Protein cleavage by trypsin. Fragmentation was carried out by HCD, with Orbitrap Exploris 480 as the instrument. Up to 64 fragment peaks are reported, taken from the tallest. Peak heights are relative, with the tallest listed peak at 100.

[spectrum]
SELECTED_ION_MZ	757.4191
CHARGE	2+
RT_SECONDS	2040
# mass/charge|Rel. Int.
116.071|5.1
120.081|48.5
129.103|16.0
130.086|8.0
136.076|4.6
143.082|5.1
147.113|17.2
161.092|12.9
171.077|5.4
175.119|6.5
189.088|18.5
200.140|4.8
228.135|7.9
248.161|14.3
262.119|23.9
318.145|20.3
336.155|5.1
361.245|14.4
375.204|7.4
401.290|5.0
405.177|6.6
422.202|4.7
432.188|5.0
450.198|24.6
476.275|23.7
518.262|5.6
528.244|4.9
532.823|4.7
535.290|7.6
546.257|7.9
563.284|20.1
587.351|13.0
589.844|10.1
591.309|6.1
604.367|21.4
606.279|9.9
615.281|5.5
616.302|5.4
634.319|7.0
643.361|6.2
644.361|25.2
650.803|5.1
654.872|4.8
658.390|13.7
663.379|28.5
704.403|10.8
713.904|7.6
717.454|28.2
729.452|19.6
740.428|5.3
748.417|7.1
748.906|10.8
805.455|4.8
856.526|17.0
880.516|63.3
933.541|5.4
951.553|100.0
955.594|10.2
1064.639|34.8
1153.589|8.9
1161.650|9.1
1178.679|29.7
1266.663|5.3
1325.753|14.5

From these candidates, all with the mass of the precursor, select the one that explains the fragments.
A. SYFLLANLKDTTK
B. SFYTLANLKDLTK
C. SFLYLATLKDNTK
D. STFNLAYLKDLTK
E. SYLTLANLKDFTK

STFNLAYLKDLTK, choice D. Matched b and y ions stand at 4 for A, 9 for B, 4 for C, 21 for D and 4 for E.

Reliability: 0.99
Annotated peaks: 120.08 [immonium F]; 129.10 [y1-H2O]; 130.09 [y1-NH3]; 136.08 [immonium Y]; 147.11 [y1]; 161.09 [a2]; 171.08 [b2-H2O]; 189.09 [b2]; 200.14 [internal NL-CO]; 228.14 [internal NL]; 248.16 [y2]; 262.12 [internal FN]; 318.15 [b3-H2O]; 336.16 [b3]; 361.25 [y3]; 375.20 [internal FNL]; 422.20 [a4]; 432.19 [b4-H2O]; 450.20 [b4]; 476.28 [y4]; 532.82 [y9 2+]; 535.29 [a5]; 546.26 [b5-NH3]; 563.28 [b5]; 589.84 [y10 2+]; 604.37 [y5]; 634.32 [b6]; 654.87 [y11-NH3 2+]; 663.38 [y11 2+]; 713.90 [y12 2+]; 717.45 [y6]; 748.42 [p-H2O 2+]; 748.91 [p-NH3 2+]; 880.52 [y7]; 933.54 [y8-H2O]; 951.55 [y8]; 1064.64 [y9]; 1153.59 [b10]; 1161.65 [y10-NH3]; 1178.68 [y10]; 1325.75 [y11]
Another precursor seems to contribute: TQEKEVGDGTTTAVVVAGELLR, charge 3, m/z 758.41; its peaks: 175.12 [y1]; 401.29 [y3]; 587.35 [y5]; 658.39 [y6]; 856.53 [y8]; 955.59 [y9]